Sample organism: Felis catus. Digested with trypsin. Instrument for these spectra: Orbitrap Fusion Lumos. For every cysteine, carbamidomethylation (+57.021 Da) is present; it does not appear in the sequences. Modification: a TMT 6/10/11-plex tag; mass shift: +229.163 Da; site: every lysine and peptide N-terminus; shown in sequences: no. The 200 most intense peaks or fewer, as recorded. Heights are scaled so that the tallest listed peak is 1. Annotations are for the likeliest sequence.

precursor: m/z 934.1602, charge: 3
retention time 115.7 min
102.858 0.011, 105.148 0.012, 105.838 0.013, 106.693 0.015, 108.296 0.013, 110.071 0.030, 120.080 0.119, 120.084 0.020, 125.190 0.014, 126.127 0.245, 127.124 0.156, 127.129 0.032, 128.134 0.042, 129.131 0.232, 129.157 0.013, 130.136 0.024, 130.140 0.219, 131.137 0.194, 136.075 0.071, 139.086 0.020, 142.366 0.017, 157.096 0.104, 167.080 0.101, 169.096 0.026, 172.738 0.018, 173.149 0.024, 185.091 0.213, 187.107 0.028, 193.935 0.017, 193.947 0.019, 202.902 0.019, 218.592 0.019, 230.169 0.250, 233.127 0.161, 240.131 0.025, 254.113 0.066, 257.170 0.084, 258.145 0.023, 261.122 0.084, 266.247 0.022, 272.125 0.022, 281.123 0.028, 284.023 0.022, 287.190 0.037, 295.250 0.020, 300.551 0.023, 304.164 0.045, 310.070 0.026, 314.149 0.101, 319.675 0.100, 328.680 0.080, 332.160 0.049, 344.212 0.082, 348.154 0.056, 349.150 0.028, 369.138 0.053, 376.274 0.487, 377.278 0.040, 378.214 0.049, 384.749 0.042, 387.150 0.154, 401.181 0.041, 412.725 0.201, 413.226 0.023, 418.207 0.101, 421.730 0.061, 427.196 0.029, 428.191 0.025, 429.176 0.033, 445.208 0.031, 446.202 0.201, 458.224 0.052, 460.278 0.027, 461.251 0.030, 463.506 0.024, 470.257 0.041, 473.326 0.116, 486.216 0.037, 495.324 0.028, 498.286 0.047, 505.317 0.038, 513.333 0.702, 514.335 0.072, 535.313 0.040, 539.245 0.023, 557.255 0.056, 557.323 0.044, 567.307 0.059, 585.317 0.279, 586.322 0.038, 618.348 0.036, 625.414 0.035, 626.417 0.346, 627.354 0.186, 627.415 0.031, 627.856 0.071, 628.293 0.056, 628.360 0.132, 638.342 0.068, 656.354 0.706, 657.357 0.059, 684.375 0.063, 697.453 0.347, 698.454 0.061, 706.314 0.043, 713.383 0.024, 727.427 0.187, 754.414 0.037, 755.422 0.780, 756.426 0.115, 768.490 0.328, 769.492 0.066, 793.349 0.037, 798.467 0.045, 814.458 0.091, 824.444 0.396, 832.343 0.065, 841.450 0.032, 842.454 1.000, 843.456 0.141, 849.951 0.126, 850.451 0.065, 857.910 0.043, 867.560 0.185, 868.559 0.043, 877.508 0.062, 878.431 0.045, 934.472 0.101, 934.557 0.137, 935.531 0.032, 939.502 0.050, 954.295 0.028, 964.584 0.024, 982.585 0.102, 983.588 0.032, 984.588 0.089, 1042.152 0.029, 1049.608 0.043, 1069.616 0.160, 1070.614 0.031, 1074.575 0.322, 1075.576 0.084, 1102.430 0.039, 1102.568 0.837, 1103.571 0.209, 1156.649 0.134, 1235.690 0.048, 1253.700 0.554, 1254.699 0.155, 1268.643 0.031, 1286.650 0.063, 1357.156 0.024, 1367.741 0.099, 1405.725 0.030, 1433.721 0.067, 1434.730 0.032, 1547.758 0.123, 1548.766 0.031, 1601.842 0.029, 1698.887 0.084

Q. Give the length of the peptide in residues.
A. Number of residues: 24.

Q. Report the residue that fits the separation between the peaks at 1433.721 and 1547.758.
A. The distance between the peaks is 114.037, which fits the residue mass of asparagine (N), 114.043.

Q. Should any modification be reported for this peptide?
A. Nope.

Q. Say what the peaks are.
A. 842.454 = b8, 1102.568 = b10, 755.422 = b7, 656.354 = b6, 513.333 = y2, 1253.700 = y10, 376.274 = y1, 824.444 = b8-18, 697.453 = y4, 626.417 = y3, 768.490 = y5, 1074.575 = a10, 585.317 = b5, 230.169 = tag ion, 126.127 = reporter ion, 129.131 = reporter ion, 130.140 = reporter ion, 185.091 = internal SP, 1103.571 = b10 iso1, 446.202 = internal PSFN, 131.137 = reporter ion, 727.427 = a7, 627.354 = y10^2, 867.560 = y6, 233.127 = internal PY-28, 1069.616 = y8, 127.124 = reporter ion, 1254.699 = y10 iso1, 387.150 = internal PSSD, 843.456 = b8 iso1, 1156.649 = y9, 628.360 = a6, 849.951 = y14^2, 1547.758 = b14, 120.080 = immonium F, 756.426 = b7 iso1, 157.096 = internal SP-28, 982.585 = y7, 167.080 = internal SP-18, 314.149 = internal PSF-18, 1367.741 = y11, 814.458 = a8, 261.122 = internal PY, 1075.576 = a10 iso1, 257.170 = y2^2, 1698.887 = y14, 344.212 = b2, 514.335 = y2 iso1, 627.856 = y10^2 iso1, 136.075 = immonium Y, 638.342 = b6-18, 1433.721 = b13, 769.492 = y5 iso1, 254.113 = internal PSS-18, 850.451 = y14^2 iso1, 684.375 = y11^2, 1286.650 = b12, 698.454 = y4 iso1, 657.357 = b6 iso1, 567.307 = b5-18, 557.255 = internal PSSDVA, 348.154 = internal SPY, 939.502 = b9, 332.160 = internal PSF, 1235.690 = y10-18, 498.286 = b4, 557.323 = a5, 868.559 = y6 iso1, 706.314 = internal PYPSFN, 384.749 = y5^2, 128.134 = reporter ion, 535.313 = y8^2, 377.278 = y1 iso1, 586.322 = b5 iso1, 287.190 = b1, 486.216 = internal PSSDV, 618.348 = y10-18^2, 127.129 = reporter ion, 983.588 = y7 iso1, 1434.730 = b13 iso1, 1268.643 = b12-18, 1548.766 = b14 iso1, 1070.614 = y8 iso1, 445.208 = internal SPYP, 627.415 = y3 iso1, 1405.725 = a13, 110.071 = immonium H, 1601.842 = y13, 349.150 = internal SFN, 495.324 = y2-18, 187.107 = internal VS, 169.096 = internal VS-18, 130.136 = reporter ion, 258.145 = internal SAV, 272.125 = internal PSS

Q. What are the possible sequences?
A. GGPGSAVSPYPSFNPSSDVAALHK, confident

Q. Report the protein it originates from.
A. Annexin (ANXA1, A0ABI7YAP7), residues 49 to 72; number of other genes with the same peptide: 1.

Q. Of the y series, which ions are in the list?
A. y1, y2, y3, y4, y5, y6, y7, y8, y9, y10, y11, y13 and y14.